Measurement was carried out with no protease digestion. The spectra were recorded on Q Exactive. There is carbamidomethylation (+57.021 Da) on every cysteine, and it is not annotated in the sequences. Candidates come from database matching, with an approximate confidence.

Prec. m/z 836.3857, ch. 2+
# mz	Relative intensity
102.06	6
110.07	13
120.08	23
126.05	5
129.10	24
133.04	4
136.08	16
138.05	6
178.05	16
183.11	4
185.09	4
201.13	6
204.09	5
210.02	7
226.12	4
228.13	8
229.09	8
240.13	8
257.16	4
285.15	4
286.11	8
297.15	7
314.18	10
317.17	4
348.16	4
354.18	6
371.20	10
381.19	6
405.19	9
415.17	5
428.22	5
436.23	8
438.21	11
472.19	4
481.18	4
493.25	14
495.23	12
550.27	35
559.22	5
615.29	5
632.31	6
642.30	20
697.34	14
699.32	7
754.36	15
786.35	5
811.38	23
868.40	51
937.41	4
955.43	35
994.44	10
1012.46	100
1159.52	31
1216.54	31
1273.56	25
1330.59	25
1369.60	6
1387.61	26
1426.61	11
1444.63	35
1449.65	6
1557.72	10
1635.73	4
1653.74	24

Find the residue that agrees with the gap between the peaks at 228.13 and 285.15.
The match is glycine (G): gap 57.02, residue mass 57.02.

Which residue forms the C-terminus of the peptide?
Glycine [G].

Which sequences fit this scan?
GGLGGGGGFGSGGGFGGGRFG
Probability: 0.99
Also possible: none in contention

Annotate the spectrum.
{"120.08": "imm. F", "228.13": "b3", "229.09": "internal GGGG", "257.16": "a4", "285.15": "b4", "381.19": "b6-H2O", "436.23": "y4", "438.21": "b7-H2O", "493.25": "y5", "495.23": "b8-H2O", "550.27": "y6", "642.30": "b9-H2O", "697.34": "y7", "699.32": "b10-H2O", "754.36": "y8", "786.35": "b11-H2O", "811.38": "y9", "868.40": "y10", "955.43": "y11", "994.44": "y12-H2O", "1012.46": "y12", "1159.52": "y13", "1216.54": "y14", "1273.56": "y15", "1330.59": "y16", "1369.60": "y17-H2O", "1387.61": "y17", "1426.61": "y18-H2O", "1444.63": "y18", "1449.65": "b19", "1557.72": "y19"}

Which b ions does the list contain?
b3, b4 and b19.

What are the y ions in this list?
y4, y5, y6, y7, y8, y9, y10, y11, y12, y13, y14, y15, y16, y17, y18 and y19.